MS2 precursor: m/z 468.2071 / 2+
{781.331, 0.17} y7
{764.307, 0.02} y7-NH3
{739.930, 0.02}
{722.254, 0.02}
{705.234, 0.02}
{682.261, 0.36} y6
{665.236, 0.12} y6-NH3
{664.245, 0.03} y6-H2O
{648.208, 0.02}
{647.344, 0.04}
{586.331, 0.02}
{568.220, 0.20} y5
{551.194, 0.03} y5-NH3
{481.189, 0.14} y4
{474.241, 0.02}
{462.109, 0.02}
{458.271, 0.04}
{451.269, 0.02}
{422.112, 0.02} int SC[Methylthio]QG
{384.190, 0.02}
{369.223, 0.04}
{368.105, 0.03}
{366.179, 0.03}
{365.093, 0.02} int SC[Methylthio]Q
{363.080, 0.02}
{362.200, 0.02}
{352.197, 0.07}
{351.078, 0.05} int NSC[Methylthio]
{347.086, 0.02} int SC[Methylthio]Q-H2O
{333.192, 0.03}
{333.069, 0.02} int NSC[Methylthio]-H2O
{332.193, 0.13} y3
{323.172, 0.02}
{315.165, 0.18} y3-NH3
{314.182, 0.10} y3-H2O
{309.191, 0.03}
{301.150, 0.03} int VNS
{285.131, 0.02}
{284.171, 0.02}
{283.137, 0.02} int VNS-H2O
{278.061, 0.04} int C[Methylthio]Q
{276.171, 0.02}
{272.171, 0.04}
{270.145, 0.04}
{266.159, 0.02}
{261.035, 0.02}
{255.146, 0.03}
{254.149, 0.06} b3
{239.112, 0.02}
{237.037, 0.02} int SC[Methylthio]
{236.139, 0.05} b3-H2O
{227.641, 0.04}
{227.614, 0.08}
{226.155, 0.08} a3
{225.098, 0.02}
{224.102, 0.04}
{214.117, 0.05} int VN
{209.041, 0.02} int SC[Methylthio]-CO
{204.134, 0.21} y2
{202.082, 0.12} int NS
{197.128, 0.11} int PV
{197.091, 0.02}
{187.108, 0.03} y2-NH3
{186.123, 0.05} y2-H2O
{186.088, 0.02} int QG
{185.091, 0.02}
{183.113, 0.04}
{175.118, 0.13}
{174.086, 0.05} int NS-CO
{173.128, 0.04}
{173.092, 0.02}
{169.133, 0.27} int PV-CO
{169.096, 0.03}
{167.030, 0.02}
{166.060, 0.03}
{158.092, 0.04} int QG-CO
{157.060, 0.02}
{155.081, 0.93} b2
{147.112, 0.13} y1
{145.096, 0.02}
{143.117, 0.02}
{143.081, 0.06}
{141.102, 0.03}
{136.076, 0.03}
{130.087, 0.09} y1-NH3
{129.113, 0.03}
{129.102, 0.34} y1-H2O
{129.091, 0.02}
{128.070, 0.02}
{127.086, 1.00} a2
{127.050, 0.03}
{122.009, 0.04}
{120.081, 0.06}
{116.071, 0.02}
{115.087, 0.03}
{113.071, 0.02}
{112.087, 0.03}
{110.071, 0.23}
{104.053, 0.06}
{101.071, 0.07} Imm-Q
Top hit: GPVNSC[Methylthio]QGK
Estimated confidence: 0.99
Runners-up: none found
Chemical formula: C36H62N12O13S2; Mass error: -0.5 ppm; Matched intensity: 72%; Cleavages seen: 7 of 8; Protein match: Structural maintenance of chromosomes flexible hinge domain-containing protein 1 (SMCHD1, A6NHR9); Protein's organism: Homo sapiens; Measured neutral mass: 934.400 Da; Residues the ladder does not order: G1-P2

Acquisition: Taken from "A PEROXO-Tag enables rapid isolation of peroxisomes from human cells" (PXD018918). Species: Homo sapiens. Recorded for this sample: strain: HEK293T; material: whole-cell lysate; extract: none (whole-cell digest); pool: Control-PEROXO and HA-PEROXO cells combined, high pH fractionated. Proteolysis was carried out with trypsin. MS instrument: Q Exactive HF-X.